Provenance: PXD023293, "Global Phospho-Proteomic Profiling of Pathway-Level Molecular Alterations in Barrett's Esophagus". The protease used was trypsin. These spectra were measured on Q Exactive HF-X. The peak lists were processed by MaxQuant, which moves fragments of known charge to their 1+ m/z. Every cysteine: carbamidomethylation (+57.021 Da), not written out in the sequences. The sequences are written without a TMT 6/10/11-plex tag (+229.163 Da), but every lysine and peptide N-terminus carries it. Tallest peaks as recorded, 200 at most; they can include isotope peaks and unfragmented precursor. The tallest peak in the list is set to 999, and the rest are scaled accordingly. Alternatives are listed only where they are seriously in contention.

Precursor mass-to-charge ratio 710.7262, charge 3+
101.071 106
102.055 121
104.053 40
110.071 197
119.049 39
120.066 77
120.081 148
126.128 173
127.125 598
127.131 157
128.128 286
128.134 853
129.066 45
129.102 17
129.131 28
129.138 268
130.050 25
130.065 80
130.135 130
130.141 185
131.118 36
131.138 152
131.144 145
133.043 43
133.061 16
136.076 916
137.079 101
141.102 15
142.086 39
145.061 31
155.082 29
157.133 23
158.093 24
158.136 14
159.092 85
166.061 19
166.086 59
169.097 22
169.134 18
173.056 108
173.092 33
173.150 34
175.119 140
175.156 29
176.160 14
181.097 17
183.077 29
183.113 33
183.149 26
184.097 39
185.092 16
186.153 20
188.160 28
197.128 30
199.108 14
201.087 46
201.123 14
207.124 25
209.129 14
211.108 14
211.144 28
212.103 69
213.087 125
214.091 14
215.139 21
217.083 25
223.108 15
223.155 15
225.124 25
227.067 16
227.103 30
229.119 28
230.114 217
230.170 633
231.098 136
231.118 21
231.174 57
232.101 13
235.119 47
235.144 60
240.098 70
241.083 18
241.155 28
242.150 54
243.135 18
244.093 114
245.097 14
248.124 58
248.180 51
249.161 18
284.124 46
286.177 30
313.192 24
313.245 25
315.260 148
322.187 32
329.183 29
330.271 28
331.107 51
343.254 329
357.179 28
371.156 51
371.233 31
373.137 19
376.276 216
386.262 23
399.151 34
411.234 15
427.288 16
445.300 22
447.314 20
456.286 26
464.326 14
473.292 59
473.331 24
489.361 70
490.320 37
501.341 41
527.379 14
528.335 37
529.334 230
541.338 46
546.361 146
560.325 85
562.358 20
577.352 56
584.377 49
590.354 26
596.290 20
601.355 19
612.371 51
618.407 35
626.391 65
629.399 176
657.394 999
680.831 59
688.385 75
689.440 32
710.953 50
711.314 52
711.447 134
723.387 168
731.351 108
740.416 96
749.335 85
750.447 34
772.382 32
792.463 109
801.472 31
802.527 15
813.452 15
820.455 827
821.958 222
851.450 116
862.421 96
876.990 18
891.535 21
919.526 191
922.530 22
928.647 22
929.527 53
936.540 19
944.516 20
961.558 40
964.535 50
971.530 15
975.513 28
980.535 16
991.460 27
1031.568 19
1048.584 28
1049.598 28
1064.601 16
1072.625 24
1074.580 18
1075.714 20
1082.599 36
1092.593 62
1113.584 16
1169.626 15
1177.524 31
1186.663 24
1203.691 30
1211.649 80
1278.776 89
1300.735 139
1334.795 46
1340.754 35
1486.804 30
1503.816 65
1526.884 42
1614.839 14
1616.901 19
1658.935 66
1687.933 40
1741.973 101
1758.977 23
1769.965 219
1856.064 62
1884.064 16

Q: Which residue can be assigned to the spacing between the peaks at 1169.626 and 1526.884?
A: Gap of 357.258 observed, consistent with residue mass 357.258 for lysine (K) with a TMT 6/10/11-plex tag.

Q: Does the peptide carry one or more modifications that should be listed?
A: No, nothing to report.

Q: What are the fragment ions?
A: 120.066 [y1] | 248.124 [y2] | 961.558 [y6] | 1048.584 [y7] | 1211.649 [y8] | 343.254 [b1] | 529.334 [b2] | 657.394 [b3] | 820.455 [b4] | 919.526 [b5] | 1082.599 [b6] | 1169.626 [b7] | 1526.884 [b8] | 1769.965 [b10] | 102.055 [y1-H2O] | 230.114 [y2-H2O] | 231.098 [y2-NH3] | 1031.568 [y7-NH3] | 315.260 [a1] | 501.341 [a2] | 629.399 [a3] | 792.463 [a4] | 891.535 [a5] | 1741.973 [a10] | 242.150 [int(QL)] | 244.093 [int(DQ)] | 357.179 [int(DQL)] | 427.288 [int(SK-H2O)] | 445.300 [int(SK)] | 473.292 [int(KD)] | 560.325 [int(SKD)] | 601.355 [int(KDQ)] | 688.385 [int(SKDQ)] | 723.387 [int(YSKD)] | 101.071 [immonium Q] | 136.076 [immonium Y] | 159.092 [immonium W] | 230.170 [cleaved tag] | 126.128 [tag reporter] | 127.125 [tag reporter] | 127.131 [tag reporter] | 128.128 [tag reporter] | 128.134 [tag reporter] | 129.131 [tag reporter] | 129.138 [tag reporter] | 130.135 [tag reporter] | 130.141 [tag reporter] | 131.138 [tag reporter] | 131.144 [tag reporter] | 137.079 [immonium Y isotope] | 231.118 [y2-H2O isotope] | 231.174 [cleaved tag isotope] | 232.101 [y2-NH3 isotope] | 245.097 [int(DQ) isotope]

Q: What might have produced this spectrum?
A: IWQYVYSKDQLQT
Posterior probability: 0.99
Not ruled out: none in contention

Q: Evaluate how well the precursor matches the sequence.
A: Referenced to the computed m/z of 710.7260, the error is +0.2 ppm.

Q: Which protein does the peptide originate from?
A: Beta-centractin (ACTR1B, P42025), residues 89 to 101; the same sequence is also encoded elsewhere (other genes: 1).

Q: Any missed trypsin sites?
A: Cleavage was missed after K8, for a total of 1.